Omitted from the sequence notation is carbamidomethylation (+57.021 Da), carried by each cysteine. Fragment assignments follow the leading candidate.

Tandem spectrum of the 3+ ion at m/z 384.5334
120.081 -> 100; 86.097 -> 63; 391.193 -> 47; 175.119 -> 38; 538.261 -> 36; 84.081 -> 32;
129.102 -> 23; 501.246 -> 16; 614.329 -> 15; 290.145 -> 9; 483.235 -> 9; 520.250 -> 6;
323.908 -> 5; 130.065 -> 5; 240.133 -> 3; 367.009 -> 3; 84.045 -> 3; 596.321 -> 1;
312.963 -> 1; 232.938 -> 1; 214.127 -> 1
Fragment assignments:
E-H2O immonium 84.045
K-NH3 immonium 84.081
L/I immonium 86.097
F immonium 120.081
y1 175.119
y2 290.145
y3 391.193
b4-H2O 483.235
b4 501.246
y4-H2O 520.250
y4 538.261
b5-H2O 596.321
b5 614.329
Call: KGWELFTDR
Assignment confidence: near certain, 99%
Modified residues: none
Elemental formula: C53H78N14O15
Intensity explained: 90%
Backbone bonds with an ion: 5 of 8
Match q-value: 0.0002
Source protein: Uracil-DNA glycosylase (ung, Q88N05)
Organism: Pseudomonas putida
Residues the ladder does not order: K1-E4

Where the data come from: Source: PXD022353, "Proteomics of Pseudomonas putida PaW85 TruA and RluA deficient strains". Organism(s): Pseudomonas putida KT2440. Sample details: strain: PaW85 (KT2440 isogenic); material: whole cells; genotype: rluA deletion; medium: M9 glucose + casamino acids; time: mid-log phase. The proteins were cleaved with trypsin. Instrument of acquisition: LTQ Orbitrap XL.